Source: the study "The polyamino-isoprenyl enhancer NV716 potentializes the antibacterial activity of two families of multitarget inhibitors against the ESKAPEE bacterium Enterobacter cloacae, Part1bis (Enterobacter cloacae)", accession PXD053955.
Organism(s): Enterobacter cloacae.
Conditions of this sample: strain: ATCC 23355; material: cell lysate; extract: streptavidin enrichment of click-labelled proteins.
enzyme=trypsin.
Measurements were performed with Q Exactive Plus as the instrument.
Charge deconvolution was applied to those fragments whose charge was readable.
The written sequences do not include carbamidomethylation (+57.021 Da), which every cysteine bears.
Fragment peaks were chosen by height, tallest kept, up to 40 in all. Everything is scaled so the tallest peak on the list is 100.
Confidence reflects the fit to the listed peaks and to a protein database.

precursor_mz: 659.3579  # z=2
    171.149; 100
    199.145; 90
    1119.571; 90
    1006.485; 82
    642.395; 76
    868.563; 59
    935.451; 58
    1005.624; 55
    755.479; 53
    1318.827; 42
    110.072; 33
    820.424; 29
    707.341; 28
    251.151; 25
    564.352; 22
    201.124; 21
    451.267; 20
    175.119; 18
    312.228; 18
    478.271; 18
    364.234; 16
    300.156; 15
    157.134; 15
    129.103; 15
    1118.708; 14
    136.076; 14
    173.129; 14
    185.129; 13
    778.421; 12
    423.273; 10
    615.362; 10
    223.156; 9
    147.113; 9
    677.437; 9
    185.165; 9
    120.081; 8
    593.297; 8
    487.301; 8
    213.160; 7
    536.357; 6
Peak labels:
mz,ion
147.113,y1
478.271,y4
593.297,y5
707.341,y6
820.424,y7
935.451,y8
1006.485,y9
1119.571,y10
199.145,b2
312.228,b3
129.103,y1-H2O
171.149,a2
157.134,internal-LA-CO
185.129,internal-LA
185.165,internal-VL-CO
213.160,internal-VL
300.156,internal-LAD
Sequence: VVLADINDSMLK
Chance of being right: 99%
Molecular formula: C57H100N14O19S
Calculated mass: 1316.7010 Da
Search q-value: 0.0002
Stretches of unproven order: S9-L11